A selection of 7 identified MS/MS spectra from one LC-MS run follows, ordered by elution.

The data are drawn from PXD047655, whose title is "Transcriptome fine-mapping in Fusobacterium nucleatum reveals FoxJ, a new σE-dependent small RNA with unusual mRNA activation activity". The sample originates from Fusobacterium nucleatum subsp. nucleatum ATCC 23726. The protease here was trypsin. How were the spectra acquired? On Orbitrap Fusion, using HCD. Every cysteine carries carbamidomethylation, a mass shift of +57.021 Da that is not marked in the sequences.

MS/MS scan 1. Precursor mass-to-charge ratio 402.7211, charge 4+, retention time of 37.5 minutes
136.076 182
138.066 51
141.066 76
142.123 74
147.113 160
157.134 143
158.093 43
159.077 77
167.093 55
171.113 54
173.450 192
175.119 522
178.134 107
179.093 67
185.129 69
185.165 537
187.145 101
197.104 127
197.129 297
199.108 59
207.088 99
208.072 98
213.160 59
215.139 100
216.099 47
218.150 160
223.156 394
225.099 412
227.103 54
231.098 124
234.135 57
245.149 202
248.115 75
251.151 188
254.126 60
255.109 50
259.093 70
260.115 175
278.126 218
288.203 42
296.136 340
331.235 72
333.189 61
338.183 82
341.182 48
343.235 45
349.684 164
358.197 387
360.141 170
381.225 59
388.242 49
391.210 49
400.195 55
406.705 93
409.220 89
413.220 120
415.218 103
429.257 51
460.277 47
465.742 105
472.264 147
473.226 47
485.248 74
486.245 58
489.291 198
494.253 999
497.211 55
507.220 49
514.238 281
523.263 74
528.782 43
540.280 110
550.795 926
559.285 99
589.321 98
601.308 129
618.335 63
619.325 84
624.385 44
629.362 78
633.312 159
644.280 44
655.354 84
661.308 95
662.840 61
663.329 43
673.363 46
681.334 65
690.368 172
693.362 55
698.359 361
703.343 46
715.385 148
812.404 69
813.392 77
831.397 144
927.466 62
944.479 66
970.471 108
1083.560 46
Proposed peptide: VIASHIGTNPETGRR, probability 0.99
Theoretical neutral mass: 1606.8540 Da
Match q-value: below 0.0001
Peak annotations: y9²⁺ at 494.253 | y10²⁺ at 550.795 | a2 at 185.165 | y1 at 175.119 | internal SH at 225.099 | internal HI-CO at 223.156 | y6²⁺ at 358.197 | y13²⁺ at 698.359 | internal ASH at 296.136 | internal ASH-H2O at 278.126 | y4²⁺ at 245.149 | y4 at 489.291 | internal HI at 251.151 | y6-NH3²⁺ at 349.684 | y6 at 715.385 | y4-NH3 at 472.264 | internal IA-CO at 157.134 | y5-NH3 at 601.308 | internal SH-CO at 197.104 | internal ET at 231.098 | y11³⁺ at 413.220 | y9-NH3 at 970.471 | y8²⁺ at 465.742 | y7²⁺ at 415.218 | internal SH-H2O at 207.088 | y7-NH3²⁺ at 406.705 | internal IASH at 409.220 | y11²⁺ at 619.325 | internal SHI at 338.183 | internal AS at 159.077 | internal AS-H2O at 141.066 | y9-H2O²⁺ at 485.248 | internal IA at 185.129 | y7-NH3 at 812.404 | y5 at 618.335 | y12²⁺ at 662.840 | b2 at 213.160 | internal PE-CO at 199.108 | internal PE at 227.103 | internal IG at 171.113 | y3 at 388.242 | internal TN at 216.099 | y10-NH3 at 1083.560 | y1-NH3 at 158.093
Probable co-eluting peptide: LTEEIAK, charge 2, m/z 402.23; its peaks: y1 at 147.113 | b2 at 215.139 | y2 at 218.150 | y3 at 331.235 | y4 at 460.277 | b4 at 473.226 | y5 at 589.321 | y6 at 690.368

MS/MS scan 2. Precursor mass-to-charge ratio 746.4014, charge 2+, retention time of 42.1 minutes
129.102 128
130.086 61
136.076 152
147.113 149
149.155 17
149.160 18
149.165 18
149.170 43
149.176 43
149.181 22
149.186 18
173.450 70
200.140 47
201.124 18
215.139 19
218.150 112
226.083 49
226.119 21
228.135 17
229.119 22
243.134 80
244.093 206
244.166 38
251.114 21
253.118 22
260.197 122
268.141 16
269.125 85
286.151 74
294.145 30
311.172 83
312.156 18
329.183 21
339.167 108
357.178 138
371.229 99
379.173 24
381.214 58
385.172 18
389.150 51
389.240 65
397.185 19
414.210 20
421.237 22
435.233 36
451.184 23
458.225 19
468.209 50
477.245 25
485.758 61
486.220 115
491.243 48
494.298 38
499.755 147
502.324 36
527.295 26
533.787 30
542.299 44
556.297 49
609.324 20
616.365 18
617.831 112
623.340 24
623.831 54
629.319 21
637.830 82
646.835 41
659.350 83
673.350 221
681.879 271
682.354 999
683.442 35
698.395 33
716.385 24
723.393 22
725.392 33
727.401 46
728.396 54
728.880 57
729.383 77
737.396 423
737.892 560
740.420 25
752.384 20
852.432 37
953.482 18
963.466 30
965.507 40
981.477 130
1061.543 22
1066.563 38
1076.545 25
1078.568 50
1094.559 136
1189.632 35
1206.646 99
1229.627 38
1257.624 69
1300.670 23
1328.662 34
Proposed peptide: ERQLGREELYAK, probability 0.99
Theoretical neutral mass: 1490.7841 Da
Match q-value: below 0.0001
Peak annotations: parent-NH3²⁺ at 737.892 | parent-H2O²⁺ at 737.396 | y11²⁺ at 681.879 | b11²⁺ at 673.350 | imm Y at 136.076 | y1 at 147.113 | b8²⁺ at 499.755 | b9-NH3 at 1094.559 | b8-NH3 at 981.477 | y1-H2O at 129.102 | y2 at 218.150 | y10 at 1206.646 | b2-NH3 at 269.125 | b10²⁺ at 637.830 | internal EL at 243.134 | b2 at 286.151 | b10-NH3 at 1257.624 | y1-NH3 at 130.086 | y3 at 381.214 | b9²⁺ at 556.297 | b8-NH3²⁺ at 491.243 | y2-H2O at 200.140 | y8 at 965.507 | y4 at 494.298 | b7-NH3 at 852.432 | b7²⁺ at 435.233 | y10-NH3 at 1189.632 | b11-NH3 at 1328.662 | b4 at 527.295 | b6 at 740.420 | y5 at 623.340 | b6-NH3 at 723.393 | b10-NH3²⁺ at 629.319 | y6 at 752.384 | b3 at 414.210 | b3-NH3 at 397.185 | internal EL-CO at 215.139 | y2-NH3 at 201.124 | b2-H2O at 268.141

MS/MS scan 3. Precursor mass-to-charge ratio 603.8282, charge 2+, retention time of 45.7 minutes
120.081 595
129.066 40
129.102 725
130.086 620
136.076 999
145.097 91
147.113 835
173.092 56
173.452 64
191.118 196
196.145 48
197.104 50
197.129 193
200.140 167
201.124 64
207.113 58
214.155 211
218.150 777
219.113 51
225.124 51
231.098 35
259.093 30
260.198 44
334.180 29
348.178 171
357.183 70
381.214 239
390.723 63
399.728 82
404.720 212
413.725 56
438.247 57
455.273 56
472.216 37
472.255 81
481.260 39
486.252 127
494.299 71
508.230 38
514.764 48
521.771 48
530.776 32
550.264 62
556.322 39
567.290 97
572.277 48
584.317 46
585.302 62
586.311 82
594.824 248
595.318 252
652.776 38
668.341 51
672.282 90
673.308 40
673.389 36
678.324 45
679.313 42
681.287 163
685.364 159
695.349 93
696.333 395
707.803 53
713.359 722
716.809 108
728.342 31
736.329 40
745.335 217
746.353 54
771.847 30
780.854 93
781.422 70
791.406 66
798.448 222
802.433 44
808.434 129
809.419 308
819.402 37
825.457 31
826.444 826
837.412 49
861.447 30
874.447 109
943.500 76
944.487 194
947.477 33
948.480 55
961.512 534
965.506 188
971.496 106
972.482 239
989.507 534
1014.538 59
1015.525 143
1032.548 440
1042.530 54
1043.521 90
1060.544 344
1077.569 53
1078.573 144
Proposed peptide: QLGREELYAK, probability 0.99
Theoretical neutral mass: 1205.6404 Da
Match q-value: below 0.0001
Peak annotations: imm Y at 136.076 | y1 at 147.113 | b7 at 826.444 | y2 at 218.150 | y1-H2O at 129.102 | b6 at 713.359 | y1-NH3 at 130.086 | a8 at 961.512 | b8 at 989.507 | a9 at 1032.548 | b6-NH3 at 696.333 | b9 at 1060.544 | b7-NH3 at 809.419 | parent-NH3²⁺ at 595.318 | parent-H2O²⁺ at 594.824 | y3 at 381.214 | b8-NH3 at 972.482 | a7 at 798.448 | b7-H2O²⁺ at 404.720 | a2 at 214.155 | y8 at 965.506 | b6-H2O²⁺ at 348.178 | y2-H2O at 200.140 | a6 at 685.364 | b7-H2O at 808.434 | b8-H2O²⁺ at 486.252 | b8-H2O at 971.496 | b5-NH3 at 567.290 | b6-H2O at 695.349 | b9-NH3 at 1043.521 | y4 at 494.299 | b6²⁺ at 357.183 | y2-NH3 at 201.124 | b4-NH3 at 438.247 | b4 at 455.273 | b7²⁺ at 413.725 | y8-NH3 at 948.480 | b9-H2O at 1042.530 | b2-NH3 at 225.124 | b9-H2O²⁺ at 521.771 | b5 at 584.317 | a5 at 556.322 | internal GREE at 472.216 | internal EE-CO at 231.098 | b9²⁺ at 530.776 | internal EE at 259.093

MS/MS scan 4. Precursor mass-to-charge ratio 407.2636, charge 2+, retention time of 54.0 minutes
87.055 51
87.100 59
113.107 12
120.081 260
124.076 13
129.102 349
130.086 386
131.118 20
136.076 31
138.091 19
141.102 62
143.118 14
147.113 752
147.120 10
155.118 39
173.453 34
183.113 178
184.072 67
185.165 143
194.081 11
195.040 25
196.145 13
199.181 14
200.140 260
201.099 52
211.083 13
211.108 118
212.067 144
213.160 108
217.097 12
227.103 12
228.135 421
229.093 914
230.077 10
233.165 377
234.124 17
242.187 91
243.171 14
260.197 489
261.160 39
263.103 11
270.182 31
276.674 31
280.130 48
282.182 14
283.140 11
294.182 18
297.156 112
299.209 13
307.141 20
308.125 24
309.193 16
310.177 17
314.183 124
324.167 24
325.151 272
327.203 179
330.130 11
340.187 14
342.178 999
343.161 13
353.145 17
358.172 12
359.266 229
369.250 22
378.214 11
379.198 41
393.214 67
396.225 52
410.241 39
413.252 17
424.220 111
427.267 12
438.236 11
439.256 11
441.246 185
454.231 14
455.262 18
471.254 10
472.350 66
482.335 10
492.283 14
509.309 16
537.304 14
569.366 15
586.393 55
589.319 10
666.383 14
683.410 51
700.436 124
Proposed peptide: INNIVIK, probability 0.99
Theoretical neutral mass: 812.5120 Da
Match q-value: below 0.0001
Peak annotations: b3 at 342.178 | internal NN at 229.093 | y1 at 147.113 | y2 at 260.197 | b2 at 228.135 | y1-NH3 at 130.086 | y1-H2O at 129.102 | b3-NH3 at 325.151 | a2 at 200.140 | y3 at 359.266 | internal NNIV at 441.246 | internal NIV at 327.203 | internal IV-CO at 185.165 | a3 at 314.183 | y6 at 700.436 | b2-NH3 at 211.108 | internal IV at 213.160 | y2-H2O at 242.187 | y4 at 472.350 | y5 at 586.393 | internal NN-CO at 201.099 | y6-NH3 at 683.410 | imm N at 87.055 | b3-H2O at 324.167 | b4 at 455.262 | y5-NH3 at 569.366 | y2-NH3 at 243.171 | b5-NH3 at 537.304 | a4 at 427.267 | b4-NH3 at 438.236

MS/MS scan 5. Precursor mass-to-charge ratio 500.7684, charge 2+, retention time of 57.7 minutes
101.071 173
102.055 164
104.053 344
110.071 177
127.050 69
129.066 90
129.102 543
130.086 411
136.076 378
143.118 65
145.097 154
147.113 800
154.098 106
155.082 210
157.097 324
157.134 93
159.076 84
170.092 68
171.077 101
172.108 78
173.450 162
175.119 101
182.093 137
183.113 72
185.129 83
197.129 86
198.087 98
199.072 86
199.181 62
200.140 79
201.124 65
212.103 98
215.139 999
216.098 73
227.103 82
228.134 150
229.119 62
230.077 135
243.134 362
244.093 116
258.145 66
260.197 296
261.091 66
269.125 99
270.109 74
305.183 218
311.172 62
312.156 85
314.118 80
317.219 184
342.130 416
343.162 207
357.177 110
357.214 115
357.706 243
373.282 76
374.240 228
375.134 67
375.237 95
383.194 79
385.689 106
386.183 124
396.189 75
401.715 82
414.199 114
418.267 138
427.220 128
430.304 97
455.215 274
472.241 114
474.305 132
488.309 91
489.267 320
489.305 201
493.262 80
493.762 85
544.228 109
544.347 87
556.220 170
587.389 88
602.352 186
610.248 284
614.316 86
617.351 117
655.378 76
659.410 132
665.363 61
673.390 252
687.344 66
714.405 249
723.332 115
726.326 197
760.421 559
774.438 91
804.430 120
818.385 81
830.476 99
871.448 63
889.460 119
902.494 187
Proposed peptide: QSAPEDLIK, probability 0.99
Theoretical neutral mass: 999.5237 Da
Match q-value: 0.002
Peak annotations: y1 at 147.113 | y1-H2O at 129.102 | internal PED at 342.130 | y1-NH3 at 130.086 | y2 at 260.197 | b6-H2O at 610.248 | internal PEDL at 455.215 | y6 at 714.405 | y6²⁺ at 357.706 | a1 at 101.071 | imm E at 102.055 | y5 at 617.351 | b7-H2O at 723.332 | b3-H2O at 269.125 | b2-H2O at 198.087 | y4 at 488.309 | b2-NH3 at 199.072 | y3 at 373.282 | b3-NH3 at 270.109 | b2 at 216.098
Probable co-eluting peptide: VGADGIALGTK, charge 2, m/z 501.29; its peaks: b2 at 157.097 | b3 at 228.134 | y3 at 305.183 | b4 at 343.162 | y4 at 418.267 | y5 at 489.305 | y7 at 659.410 | y8 at 774.438 | y10 at 902.494

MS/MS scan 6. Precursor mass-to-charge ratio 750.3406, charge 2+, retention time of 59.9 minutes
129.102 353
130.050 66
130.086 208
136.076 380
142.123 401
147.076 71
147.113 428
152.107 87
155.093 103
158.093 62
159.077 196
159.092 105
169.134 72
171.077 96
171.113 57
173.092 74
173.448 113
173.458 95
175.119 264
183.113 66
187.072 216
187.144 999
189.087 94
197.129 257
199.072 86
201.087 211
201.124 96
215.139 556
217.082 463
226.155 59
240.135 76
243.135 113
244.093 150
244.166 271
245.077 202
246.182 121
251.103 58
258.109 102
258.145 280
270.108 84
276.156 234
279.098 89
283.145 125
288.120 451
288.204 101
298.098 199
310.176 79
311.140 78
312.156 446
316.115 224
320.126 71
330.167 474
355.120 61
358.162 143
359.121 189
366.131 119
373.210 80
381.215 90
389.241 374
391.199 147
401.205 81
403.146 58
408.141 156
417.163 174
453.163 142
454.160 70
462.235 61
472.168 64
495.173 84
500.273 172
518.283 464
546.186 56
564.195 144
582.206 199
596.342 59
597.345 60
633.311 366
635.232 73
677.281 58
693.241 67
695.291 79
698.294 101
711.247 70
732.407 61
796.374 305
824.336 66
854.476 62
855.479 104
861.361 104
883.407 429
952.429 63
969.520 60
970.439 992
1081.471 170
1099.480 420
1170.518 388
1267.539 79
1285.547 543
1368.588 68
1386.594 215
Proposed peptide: ITDAESSYDELEK, probability 0.99
Theoretical neutral mass: 1498.6675 Da
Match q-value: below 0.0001
Peak annotations: a2 at 187.144 | y8 at 970.439 | b2 at 215.139 | y11 at 1285.547 | b3 at 330.167 | y4 at 518.283 | internal TD at 217.082 | internal TDA at 288.120 | b3-H2O at 312.156 | y7 at 883.407 | y1 at 147.113 | y9 at 1099.480 | y10 at 1170.518 | imm Y at 136.076 | y3 at 389.241 | y5 at 633.311 | y1-H2O at 129.102 | y6 at 796.374 | y2-H2O at 258.145 | b2-H2O at 197.129 | y2 at 276.156 | internal DAE at 316.115 | internal DA at 187.072 | y12 at 1386.594 | internal AE at 201.087 | y1-NH3 at 130.086 | internal DE at 245.077 | internal DA-CO at 159.077 | internal TDAE at 417.163 | y4-H2O at 500.273 | y9-H2O at 1081.471 | internal YDE at 408.141 | internal DEL at 358.162 | internal SSYD at 453.163 | internal SYD at 366.131 | internal EL at 243.135 | internal TD-CO at 189.087 | internal YD at 279.098 | internal TD-H2O at 199.072 | internal TDA-H2O at 270.108 | internal SYDE at 495.173 | b4 at 401.205 | a4 at 373.210 | y11-H2O at 1267.539 | internal AE-CO at 173.092 | y12-H2O at 1368.588 | y8-H2O at 952.429 | internal SY at 251.103 | internal DAES at 403.146

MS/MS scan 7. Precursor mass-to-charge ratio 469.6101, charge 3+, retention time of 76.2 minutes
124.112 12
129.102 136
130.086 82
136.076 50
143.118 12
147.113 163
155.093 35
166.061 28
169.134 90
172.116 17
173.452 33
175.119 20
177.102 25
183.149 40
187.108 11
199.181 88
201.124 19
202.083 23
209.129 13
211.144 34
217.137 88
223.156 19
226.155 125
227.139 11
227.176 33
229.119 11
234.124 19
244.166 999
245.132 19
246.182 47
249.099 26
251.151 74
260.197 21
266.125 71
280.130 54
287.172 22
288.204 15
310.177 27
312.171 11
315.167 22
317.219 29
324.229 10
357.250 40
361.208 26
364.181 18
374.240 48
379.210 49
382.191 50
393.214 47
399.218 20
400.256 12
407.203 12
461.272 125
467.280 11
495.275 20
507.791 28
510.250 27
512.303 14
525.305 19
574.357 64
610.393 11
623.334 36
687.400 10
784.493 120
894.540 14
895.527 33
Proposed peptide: IMIHQPLISGGLK, probability 0.99
Theoretical neutral mass: 1405.8115 Da
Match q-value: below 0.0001
Peak annotations: y1 at 147.113 | y1-H2O at 129.102 | y5 at 461.272 | y8 at 784.493 | a2 at 217.137 | y1-NH3 at 130.086 | y6 at 574.357 | internal MIH at 382.191 | internal IHQ at 379.210 | y4 at 374.240 | b5 at 623.334 | y9-NH3 at 895.527 | y3 at 317.219 | internal MIHQ at 510.250 | internal SGG at 202.083 | internal ISGG at 315.167 | y2 at 260.197 | b4 at 495.275 | b2 at 245.132 | y10²⁺ at 525.305 | y9-H2O at 894.540 | b5²⁺ at 312.171 | a4 at 467.280 | internal PLI at 324.229